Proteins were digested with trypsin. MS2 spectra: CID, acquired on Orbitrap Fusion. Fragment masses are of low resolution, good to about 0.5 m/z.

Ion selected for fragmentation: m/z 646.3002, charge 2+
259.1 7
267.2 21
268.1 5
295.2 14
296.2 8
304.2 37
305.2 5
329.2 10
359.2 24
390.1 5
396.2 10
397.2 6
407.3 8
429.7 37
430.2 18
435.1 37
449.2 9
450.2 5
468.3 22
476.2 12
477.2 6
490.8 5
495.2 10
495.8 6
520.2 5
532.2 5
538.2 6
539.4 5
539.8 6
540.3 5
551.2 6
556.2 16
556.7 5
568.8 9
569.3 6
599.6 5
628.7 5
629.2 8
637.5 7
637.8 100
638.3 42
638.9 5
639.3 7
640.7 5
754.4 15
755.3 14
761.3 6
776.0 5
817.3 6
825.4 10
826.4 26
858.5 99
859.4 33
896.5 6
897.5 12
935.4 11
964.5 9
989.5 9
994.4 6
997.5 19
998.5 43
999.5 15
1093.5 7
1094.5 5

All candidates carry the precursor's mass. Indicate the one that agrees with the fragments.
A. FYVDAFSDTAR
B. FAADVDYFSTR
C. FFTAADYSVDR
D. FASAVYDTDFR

C, which is FFTAADYSVDR. Matches among the b and y ions: 1 for A, 0 for B, 10 for C and 4 for D.

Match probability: 0.98
Identified fragments:
a(2): 267.2
b(2): 295.2
b(3): 396.2
b(4)-H2O: 449.2
y(4): 476.2
b(5): 538.2
precursor-H2O²⁺: 637.5
y(6): 754.4
y(7): 825.4
y(8): 896.5
y(9): 997.5